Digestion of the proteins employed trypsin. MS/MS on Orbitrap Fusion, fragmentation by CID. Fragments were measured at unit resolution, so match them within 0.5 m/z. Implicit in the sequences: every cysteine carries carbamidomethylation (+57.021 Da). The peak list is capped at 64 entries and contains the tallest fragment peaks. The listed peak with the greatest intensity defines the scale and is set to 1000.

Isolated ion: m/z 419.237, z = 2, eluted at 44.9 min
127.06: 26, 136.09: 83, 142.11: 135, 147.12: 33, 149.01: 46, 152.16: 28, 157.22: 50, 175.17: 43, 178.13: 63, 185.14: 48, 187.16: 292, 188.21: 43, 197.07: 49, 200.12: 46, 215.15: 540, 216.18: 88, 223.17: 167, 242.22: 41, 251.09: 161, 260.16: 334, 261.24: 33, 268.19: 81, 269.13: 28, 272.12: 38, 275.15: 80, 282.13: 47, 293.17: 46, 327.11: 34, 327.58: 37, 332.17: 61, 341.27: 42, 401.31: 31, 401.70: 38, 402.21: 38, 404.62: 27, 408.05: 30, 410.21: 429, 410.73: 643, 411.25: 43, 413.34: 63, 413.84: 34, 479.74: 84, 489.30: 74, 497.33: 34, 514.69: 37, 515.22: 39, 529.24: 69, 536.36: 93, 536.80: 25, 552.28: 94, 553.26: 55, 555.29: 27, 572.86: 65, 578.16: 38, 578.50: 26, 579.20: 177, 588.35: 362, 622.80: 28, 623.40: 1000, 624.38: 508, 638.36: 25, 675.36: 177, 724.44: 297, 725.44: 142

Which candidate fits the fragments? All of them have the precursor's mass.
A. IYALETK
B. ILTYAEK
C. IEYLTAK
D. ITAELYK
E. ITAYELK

E, that is, ITAYELK.

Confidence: 95%
Peak identities: y1 at 147.12, y2 at 260.16, y4 at 552.28, y5 at 623.40, y6 at 724.44, b2 at 215.15, y2-H2O at 242.22, b2-H2O at 197.07, b3-H2O at 268.19, a2 at 187.16, p-H2O(2+) at 410.73, imm Y at 136.09, y5 isotope at 624.38, y6 isotope at 725.44